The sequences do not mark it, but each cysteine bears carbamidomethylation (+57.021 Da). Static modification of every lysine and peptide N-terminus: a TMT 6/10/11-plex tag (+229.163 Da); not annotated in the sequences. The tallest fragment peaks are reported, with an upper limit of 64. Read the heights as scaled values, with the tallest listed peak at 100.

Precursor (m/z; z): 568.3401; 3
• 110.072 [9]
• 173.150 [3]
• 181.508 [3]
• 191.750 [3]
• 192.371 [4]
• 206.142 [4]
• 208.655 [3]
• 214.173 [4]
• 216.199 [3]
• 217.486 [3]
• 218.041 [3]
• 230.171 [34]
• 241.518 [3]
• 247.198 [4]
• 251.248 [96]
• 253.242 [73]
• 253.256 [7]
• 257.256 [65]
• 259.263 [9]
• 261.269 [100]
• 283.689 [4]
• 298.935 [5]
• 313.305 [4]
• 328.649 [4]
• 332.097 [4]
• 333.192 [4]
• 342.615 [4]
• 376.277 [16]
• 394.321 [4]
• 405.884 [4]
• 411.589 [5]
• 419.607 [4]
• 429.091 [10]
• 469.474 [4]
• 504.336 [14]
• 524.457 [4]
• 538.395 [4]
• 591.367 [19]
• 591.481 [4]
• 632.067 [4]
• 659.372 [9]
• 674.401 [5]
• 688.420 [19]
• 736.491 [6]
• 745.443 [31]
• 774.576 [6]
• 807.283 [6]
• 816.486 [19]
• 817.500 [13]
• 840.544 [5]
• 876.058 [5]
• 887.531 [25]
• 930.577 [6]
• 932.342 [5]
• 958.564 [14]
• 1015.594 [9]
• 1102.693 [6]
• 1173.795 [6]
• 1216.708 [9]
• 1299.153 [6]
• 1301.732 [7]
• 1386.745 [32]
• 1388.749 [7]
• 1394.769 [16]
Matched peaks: [(376.277, "y1"), (504.336, "y2"), (591.367, "y3"), (688.420, "y4"), (745.443, "y5"), (887.531, "b5"), (958.564, "b6"), (1015.594, "b7"), (930.577, "a6"), (230.171, "whole tag")]
ID: KGGDAAGPSQK (99%)
Chemical formula: C65[13C]12H130N17[15N]3O22
Calculated mass: 1701.9982 Da
Explained intensity: 23%
Backbone bonds with an ion: 6 of 10
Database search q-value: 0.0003
From protein: Poly [ADP-ribose] polymerase (MGAL_10B060864, A0A8B6H758)
Taxon: Mytilus galloprovincialis

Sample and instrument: This sample is of Mytilus galloprovincialis origin. Sample conditions: run type: fraction series; material: gills; mixed conditions: control, solvent control (acetone) and TDCPP 10 µg/L at 7 and 28 days; extract: high pH reversed-phase peptide fraction; fraction: fraction 5. Digestion of the proteins employed trypsin. Spectra were acquired on LTQ Orbitrap Elite.